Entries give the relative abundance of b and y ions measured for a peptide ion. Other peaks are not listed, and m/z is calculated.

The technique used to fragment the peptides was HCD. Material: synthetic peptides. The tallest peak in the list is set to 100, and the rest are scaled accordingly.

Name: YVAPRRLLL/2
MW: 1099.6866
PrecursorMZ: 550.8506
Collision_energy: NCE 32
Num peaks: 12
132.102 17 y1
245.186 8 y2
263.139 100 b2
334.176 21 b3
372.219 23 b6²⁺
384.266 15 y6²⁺
419.785 19 y7²⁺
428.761 17 b7²⁺
469.319 15 y8²⁺
485.303 23 b8²⁺
514.371 10 y4
838.562 12 y7

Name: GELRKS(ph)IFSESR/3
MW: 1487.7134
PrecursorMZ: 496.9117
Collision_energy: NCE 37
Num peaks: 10
175.119 25 y1
187.071 11 b2
262.151 59 y2
313.151 6 y5²⁺
391.194 21 y3
456.257 10 b4
478.226 100 y4
584.352 53 b5
625.294 75 y5
738.378 9 y6

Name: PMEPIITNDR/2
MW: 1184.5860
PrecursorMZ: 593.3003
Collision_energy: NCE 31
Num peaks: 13
175.119 10 y1
229.101 37 b2
358.143 31 b3
404.189 2 y3
414.732 9 y7²⁺
455.196 2 b4
505.237 14 y4
618.321 15 y5
731.405 7 y6
828.457 100 y7
957.500 32 y8
1011.482 4 b9
1088.541 18 y9

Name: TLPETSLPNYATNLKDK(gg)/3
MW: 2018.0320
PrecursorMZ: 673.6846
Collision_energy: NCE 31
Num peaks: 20
215.139 41 b2
261.156 18 y1
366.206 3 y5²⁺
376.183 24 y2
416.730 6 y6²⁺
504.278 43 y3
542.282 3 b5
617.362 31 y4
629.314 4 b6
639.328 41 y10²⁺
695.870 5 y11²⁺
731.405 46 y5
789.910 3 y13²⁺
832.452 100 y6
902.957 44 y15²⁺
953.494 10 b9
1066.553 17 y8
1180.596 7 y9
1277.648 53 y10
1390.733 3 y11

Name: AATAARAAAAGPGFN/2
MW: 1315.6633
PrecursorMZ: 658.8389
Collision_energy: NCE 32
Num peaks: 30
133.061 18 y1
143.081 5 b2
244.129 6 b3
280.129 22 y2
315.166 2 b4
337.151 3 y3
342.693 1 b8²⁺
378.212 2 b9²⁺
386.203 2 b5
413.730 3 b10²⁺
434.203 55 y4
442.241 6 b11²⁺
490.767 3 b12²⁺
491.225 33 y5
519.278 4 b13²⁺
542.305 11 b6
562.262 7 y6
592.812 1 b14²⁺
613.342 8 b7
633.299 3 y7
684.379 31 b8
755.416 40 b9
826.453 66 b10
883.474 100 b11
931.474 4 y10
1002.512 5 y11
1037.549 48 b13
1073.549 3 y12
1174.596 2 y13
1184.617 5 b14

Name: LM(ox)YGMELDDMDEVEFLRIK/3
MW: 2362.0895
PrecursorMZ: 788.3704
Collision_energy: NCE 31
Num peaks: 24
147.113 35 y1
260.197 25 y2
261.127 100 b2
416.298 27 y3
424.190 12 b3
529.382 23 y4
574.819 7 y9²⁺
640.339 10 y10²⁺
676.450 50 y5
741.295 10 b6
755.366 13 y12²⁺
805.493 73 y6
811.908 28 y13²⁺
876.430 47 y14²⁺
904.561 37 y7
941.950 25 y15²⁺
970.461 63 y16²⁺
1033.604 30 y8
1051.992 98 y17²⁺
1148.631 37 y9
1279.672 22 y10
1394.698 18 y11
1509.725 30 y12
1622.809 12 y13

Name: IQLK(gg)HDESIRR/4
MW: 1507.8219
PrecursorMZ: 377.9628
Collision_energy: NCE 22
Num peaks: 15
175.119 3 y1
242.150 14 b2
266.172 4 y4²⁺
299.190 1 b4²⁺
304.826 4 y7³⁺
330.693 15 y5²⁺
367.719 1 b5²⁺
385.539 10 y8³⁺
388.206 13 y6²⁺
423.234 100 y9³⁺
445.577 2 b10³⁺
456.736 31 y7²⁺
465.920 65 y10³⁺
577.805 14 y8²⁺
634.347 1 y9²⁺

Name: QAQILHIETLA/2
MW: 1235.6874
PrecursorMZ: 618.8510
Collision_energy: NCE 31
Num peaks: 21
200.103 53 b2
203.139 100 y2
304.187 22 y3
328.162 41 b3
346.198 6 b6²⁺
402.740 3 b7²⁺
433.229 6 y4
441.246 12 b4
467.261 16 b8²⁺
517.785 38 b9²⁺
546.313 6 y5
554.330 9 b5
683.372 31 y6
691.389 22 b6
796.456 19 y7
804.473 22 b7
909.540 12 y8
933.515 31 b8
1034.563 41 b9
1037.599 19 y9
1108.636 6 y10

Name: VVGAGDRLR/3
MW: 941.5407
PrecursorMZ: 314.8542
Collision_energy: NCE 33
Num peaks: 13
175.119 43 y1
199.144 6 b2
222.656 43 y3²⁺
280.169 2 y4²⁺
288.203 19 y2
308.680 6 y5²⁺
344.198 12 y6²⁺
372.709 100 y7²⁺
422.243 39 y8²⁺
444.304 4 y3
616.353 2 y5
687.390 3 y6
744.411 3 y7

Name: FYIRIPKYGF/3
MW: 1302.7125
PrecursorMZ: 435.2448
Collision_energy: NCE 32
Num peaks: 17
166.086 54 y1
223.108 42 y2
290.666 8 b4²⁺
306.163 4 y5²⁺
311.139 7 b2
386.171 16 y3
440.756 7 y7²⁺
497.298 92 y8²⁺
514.266 12 y4
569.824 7 b9²⁺
578.829 100 y9²⁺
580.324 16 b4
611.319 27 y5
724.403 7 y6
880.504 14 y7
918.556 4 b7
993.588 4 y8

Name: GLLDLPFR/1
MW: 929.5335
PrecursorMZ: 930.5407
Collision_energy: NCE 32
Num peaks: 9
171.113 3 b2
175.119 10 y1
284.197 2 b3
322.187 1 y2
399.224 13 b4
419.240 16 y3
512.308 2 b5
532.324 100 y4
647.351 3 y5

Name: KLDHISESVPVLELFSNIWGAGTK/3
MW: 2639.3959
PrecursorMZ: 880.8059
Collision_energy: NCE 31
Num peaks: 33
147.113 49 y1
248.160 14 y2
305.182 31 y3
357.213 10 b3
376.219 21 y4
433.241 78 y5
455.735 11 b8²⁺
494.272 9 b4
505.269 24 b9²⁺
553.796 52 b10²⁺
603.330 42 b11²⁺
607.356 20 b5
619.320 80 y6
659.872 19 b12²⁺
694.388 11 b6
724.393 32 b13²⁺
732.404 23 y7
780.935 9 b14²⁺
816.443 7 y15²⁺
823.431 20 b7
846.447 40 y8
854.469 10 b15²⁺
910.463 20 b8
933.479 80 y9
1009.531 100 b9
1011.549 10 b18²⁺
1080.547 94 y10
1104.589 10 b19²⁺
1193.631 35 y11
1205.652 32 b11
1318.737 16 b12
1322.674 34 y12
1435.758 15 y13

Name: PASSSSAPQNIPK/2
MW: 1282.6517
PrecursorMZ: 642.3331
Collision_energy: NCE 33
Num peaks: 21
147.113 16 y1
169.097 58 b2
244.166 100 y2
256.129 30 b3
343.161 9 b4
348.706 3 y6²⁺
357.250 7 y3
430.193 4 b5
471.293 5 y4
588.262 12 b7
685.315 2 b8
696.404 50 y6
767.441 12 y7
813.374 5 b9
854.473 22 y8
927.417 15 b10
941.505 26 y9
1028.537 19 y10
1040.501 17 b11
1115.569 35 y11
1186.606 20 y12

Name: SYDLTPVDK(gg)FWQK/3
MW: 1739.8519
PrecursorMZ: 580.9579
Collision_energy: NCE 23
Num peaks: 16
147.113 4 y1
251.103 14 b2
275.171 1 y2
366.130 8 b3
461.251 2 y3
479.214 1 b4
483.246 1 y6²⁺
581.306 100 y8²⁺
608.319 3 y4
631.830 17 y9²⁺
688.372 8 y10²⁺
745.886 63 y11²⁺
827.417 2 y12²⁺
850.457 1 y5
965.484 4 y6
1161.605 7 y8